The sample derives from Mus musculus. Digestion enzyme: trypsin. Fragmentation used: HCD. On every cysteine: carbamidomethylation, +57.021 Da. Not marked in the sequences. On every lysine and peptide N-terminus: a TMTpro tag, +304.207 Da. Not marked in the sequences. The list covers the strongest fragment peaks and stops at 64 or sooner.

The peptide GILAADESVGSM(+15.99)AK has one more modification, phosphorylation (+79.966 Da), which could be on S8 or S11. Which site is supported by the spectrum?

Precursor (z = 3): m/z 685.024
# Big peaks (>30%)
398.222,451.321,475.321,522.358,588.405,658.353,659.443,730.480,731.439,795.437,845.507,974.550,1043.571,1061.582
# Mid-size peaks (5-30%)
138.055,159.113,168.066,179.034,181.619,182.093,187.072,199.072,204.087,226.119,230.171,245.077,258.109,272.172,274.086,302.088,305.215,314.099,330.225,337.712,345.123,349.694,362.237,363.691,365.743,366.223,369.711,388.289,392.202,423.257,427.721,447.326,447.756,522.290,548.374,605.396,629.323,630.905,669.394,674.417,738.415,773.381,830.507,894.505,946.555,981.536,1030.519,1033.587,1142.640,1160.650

The site that agrees with b8 at 1061.582 and b9 at 1160.650 is S11 and not S8. Modified at S11: GILAADESVGS(+79.97)M(+15.99)AK.

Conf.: 99%
Marked peaks:
int. AD: 187.07
int. DE: 245.08
int. AAD: 258.11
cleaved tag: 305.22
b1: 362.24
y4-H3PO4²⁺: 369.71
y5-H3PO4²⁺: 398.22
a2: 447.33
y6-H3PO4²⁺: 447.76
y1: 451.32
b2: 475.32
y2: 522.36
b3: 588.41
y3-CH4SO: 605.40
b4: 659.44
y3: 669.39
b5: 730.48
y4-H3PO4: 738.42
y5-H3PO4: 795.44
b6: 845.51
y6-H3PO4: 894.51
a7: 946.56
b7: 974.55
y7-H3PO4: 981.54
a8: 1033.59
b8-H2O: 1043.57
b8: 1061.58
b9-H2O: 1142.64
b9: 1160.65